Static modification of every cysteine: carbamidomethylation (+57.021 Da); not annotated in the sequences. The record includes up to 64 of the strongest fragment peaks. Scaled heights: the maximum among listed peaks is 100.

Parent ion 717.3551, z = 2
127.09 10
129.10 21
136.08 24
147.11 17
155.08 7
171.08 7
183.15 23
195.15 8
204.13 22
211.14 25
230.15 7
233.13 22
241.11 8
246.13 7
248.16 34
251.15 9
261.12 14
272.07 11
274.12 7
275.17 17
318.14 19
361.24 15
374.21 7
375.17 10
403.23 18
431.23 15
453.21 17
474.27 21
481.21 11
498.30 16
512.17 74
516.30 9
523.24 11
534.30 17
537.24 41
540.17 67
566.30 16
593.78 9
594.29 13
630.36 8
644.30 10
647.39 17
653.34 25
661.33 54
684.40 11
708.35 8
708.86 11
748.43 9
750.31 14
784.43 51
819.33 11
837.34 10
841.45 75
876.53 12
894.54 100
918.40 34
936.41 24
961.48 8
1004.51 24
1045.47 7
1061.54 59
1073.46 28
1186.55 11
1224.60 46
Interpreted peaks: 147.11 = y1; 248.16 = y2; 361.24 = y3; 498.30 = y4; 684.40 = y6; 894.54 = y8; 516.30 = y9^2; 272.07 = b2; 540.17 = b4; 750.31 = b6; 837.34 = b7; 936.41 = b8; 1073.46 = b9; 537.24 = b9^2; 1186.55 = b10; 593.78 = b10^2; 644.30 = b11^2; 129.10 = y1-H2O; 230.15 = y2-H2O; 876.53 = y8-H2O; 819.33 = b7-H2O; 918.40 = b8-H2O; 512.17 = a4; 1045.47 = a9; 708.35 = precursor-H2O^2; 534.30 = int(PLSVH); 647.39 = int(PLSVHL); 708.86 = precursor-H2O^2 M+1
Call: (pyro)-QCMHPLSVHLTK, probability 0.99
PTMs: cyclisation to pyroglutamate on the N-terminus
Calculated mass: 1432.6955 Da
Share of listed intensity explained: 47%
Bonds covered: 9 of 11
Protein match: Latent-transforming growth factor beta-binding protein 1 (LTBP1, Q14766)
Residues: 688-699
Organism: Homo sapiens
Residues the ladder does not order: Q1-C2, P5-L6
Probable co-eluting peptide: LPYGYGPGGVAGAAGK, charge 2, m/z 717.87; its peaks: 204.13 = y2; 211.14 = b2; 275.17 = y3; 374.21 = b3; 403.23 = y5; 431.23 = b4; 474.27 = y6; 630.36 = y8; 784.43 = y10; 841.45 = y11; 961.48 = b10; 1004.51 = y12; 1061.54 = y13; 1224.60 = y14

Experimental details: The biological source of the sample is Homo sapiens. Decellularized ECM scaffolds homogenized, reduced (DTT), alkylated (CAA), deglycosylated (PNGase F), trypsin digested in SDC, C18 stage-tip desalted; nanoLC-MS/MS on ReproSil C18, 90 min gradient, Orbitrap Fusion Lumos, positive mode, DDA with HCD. Proteins were digested with trypsin. For these measurements the instrument was Orbitrap Fusion Lumos and fragmentation was done by HCD.